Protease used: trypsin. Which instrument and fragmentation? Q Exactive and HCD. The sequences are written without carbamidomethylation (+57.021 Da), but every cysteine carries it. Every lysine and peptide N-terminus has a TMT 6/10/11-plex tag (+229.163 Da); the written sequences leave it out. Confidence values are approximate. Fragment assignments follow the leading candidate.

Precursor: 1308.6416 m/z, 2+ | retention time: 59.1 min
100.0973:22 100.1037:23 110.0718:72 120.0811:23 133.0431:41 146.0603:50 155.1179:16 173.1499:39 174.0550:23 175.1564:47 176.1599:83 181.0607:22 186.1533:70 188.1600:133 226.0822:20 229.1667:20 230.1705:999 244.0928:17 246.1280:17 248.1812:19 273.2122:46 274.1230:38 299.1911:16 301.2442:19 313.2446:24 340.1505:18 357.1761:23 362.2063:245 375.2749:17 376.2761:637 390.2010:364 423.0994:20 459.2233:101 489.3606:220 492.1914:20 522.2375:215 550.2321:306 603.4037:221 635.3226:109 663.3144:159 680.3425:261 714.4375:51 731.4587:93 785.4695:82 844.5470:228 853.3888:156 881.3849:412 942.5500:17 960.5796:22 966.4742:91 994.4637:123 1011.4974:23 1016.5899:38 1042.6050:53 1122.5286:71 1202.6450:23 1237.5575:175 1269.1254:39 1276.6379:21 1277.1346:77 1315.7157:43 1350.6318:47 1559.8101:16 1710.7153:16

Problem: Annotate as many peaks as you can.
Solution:
- y1, 376.2761
- y2, 489.3606
- y3, 603.4037
- y4, 731.4587
- y5, 844.5470
- b1, 390.2010
- b2, 550.2321
- b3, 663.3144
- b4, 881.3849
- b5, 994.4637
- b6, 1122.5286
- b7, 1237.5575
- b8, 1350.6318
- y4-NH3, 714.4375
- y6-NH3, 942.5500
- y7-CH4SO, 1042.6050
- y8-CH4SO, 1202.6450
- a1, 362.2063
- a2, 522.2375
- a3, 635.3226
- a4, 853.3888
- a5, 966.4742
- prec-CH4SO++, 1276.6379
- int QD, 244.0928
- int CL-CO, 246.1280
- int CL, 274.1230
- int IQD, 357.1761
- int CM[Oxidation]D, 423.0994
- int CLW[Dioxidation], 492.1914
- imm(C(cam)), 133.0431
- whole tag, 230.1705

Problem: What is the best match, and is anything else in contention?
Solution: {"CCLW[Dioxidation]IQDLCM[Oxidation]DLQNLK": "90%"}

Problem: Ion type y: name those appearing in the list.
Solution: y1, y2, y3, y4 and y5.

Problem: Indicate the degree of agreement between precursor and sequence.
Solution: The calculated m/z is 1308.6384, so the error is +2.5 ppm.

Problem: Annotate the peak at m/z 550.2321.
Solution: The peak at m/z 550.2321 is assigned to b2, which represents the first 2 residues (CC), charge 1+.